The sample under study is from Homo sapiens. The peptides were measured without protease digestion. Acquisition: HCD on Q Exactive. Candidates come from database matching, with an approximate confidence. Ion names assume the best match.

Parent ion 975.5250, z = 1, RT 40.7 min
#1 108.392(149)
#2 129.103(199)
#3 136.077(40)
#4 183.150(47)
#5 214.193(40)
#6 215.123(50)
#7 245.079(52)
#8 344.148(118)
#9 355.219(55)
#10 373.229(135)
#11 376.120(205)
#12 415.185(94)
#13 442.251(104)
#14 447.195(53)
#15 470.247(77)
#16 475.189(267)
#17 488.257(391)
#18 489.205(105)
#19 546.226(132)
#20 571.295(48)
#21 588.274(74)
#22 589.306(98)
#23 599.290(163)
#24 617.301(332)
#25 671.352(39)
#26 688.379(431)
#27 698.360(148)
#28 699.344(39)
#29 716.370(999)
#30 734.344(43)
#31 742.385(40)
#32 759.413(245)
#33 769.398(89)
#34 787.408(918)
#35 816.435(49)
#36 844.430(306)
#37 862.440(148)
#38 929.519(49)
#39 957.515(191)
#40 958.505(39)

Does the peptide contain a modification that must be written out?
No modifications to list.

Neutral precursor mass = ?
974.518 Da, i.e. (m/z − 1.00728) × 1.

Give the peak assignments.
734.344: y7
373.229: b3 +KLM
488.257: b4 +D
617.301: b5 +E
716.370: b6 +V
787.408: b7 +A
844.430: b8 +G
470.247: b4-H2O
599.290: b5-H2O
698.360: b6-H2O
699.344: b6-NH3
769.398: b7-H2O
214.193: a2
589.306: a5
688.379: a6
759.413: a7
816.435: a8
957.515: p-H2O
958.505: p-NH3
245.079: int. DE
344.148: int. DEV
376.120: int. MDE
415.185: int. DEVA
475.189: int. MDEV
489.205: int. LMDE

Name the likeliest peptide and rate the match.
{"KLMDEVAGI": 0.99}

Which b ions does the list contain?
b3, b4, b5, b6, b7 and b8.